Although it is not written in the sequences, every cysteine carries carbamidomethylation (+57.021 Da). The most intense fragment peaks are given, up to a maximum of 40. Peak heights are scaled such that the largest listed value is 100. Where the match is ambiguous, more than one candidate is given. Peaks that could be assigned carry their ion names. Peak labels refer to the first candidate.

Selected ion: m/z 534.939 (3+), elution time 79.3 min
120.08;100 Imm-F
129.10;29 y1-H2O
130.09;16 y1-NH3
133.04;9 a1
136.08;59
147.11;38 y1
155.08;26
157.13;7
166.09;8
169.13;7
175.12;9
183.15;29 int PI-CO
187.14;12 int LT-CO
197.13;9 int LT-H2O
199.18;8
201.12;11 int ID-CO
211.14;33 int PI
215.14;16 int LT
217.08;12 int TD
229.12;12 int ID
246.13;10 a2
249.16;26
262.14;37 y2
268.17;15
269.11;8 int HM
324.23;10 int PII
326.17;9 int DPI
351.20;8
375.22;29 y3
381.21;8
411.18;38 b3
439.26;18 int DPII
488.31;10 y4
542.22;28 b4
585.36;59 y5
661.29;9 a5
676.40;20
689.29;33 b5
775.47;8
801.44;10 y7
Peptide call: CLHMFLTDPIIDK (almost certain)
Modifications: only the fixed ones | Matched intensity: 75% | Bond coverage: 9 of 12 | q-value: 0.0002 | Neutral mass: 1601.795 Da

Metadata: Cleaved with trypsin. Measurements were performed with Q Exactive as the instrument.